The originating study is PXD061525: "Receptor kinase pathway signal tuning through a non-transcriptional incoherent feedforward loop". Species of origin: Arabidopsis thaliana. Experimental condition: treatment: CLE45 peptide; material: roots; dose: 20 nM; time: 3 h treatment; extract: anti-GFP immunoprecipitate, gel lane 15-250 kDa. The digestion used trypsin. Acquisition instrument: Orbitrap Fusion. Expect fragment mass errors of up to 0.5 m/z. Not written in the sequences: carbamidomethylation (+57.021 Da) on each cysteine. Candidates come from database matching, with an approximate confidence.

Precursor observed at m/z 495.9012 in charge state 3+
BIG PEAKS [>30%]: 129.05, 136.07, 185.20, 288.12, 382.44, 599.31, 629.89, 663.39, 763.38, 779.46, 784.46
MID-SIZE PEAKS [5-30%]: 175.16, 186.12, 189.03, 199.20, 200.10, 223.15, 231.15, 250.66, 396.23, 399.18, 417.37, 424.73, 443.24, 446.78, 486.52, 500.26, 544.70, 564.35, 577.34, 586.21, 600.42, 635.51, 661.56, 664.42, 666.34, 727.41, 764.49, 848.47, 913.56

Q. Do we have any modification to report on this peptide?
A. Affirmative: oxidation on M9.

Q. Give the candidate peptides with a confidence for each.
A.
- YSEEEGKVM[Oxidation]ELR, probability 0.99

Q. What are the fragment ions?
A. y1+ (175.16) | y2+ (288.12) | y3+ (417.37) | y4+ (564.35) | y5+ (663.39) | y6++ (396.23) | y7+ (848.47) | y7++ (424.73) | y3-H2O+ (399.18) | a2+ (223.15) | imm. Y (136.07)

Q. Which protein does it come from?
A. Probable alpha,alpha-trehalose-phosphate synthase [UDP-forming] 7 (TPS7, Q9LMI0), residues 315 to 326.

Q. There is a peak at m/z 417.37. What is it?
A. The peak at m/z 417.37 is y3+: the last 3 residues (ELR), charge 1+.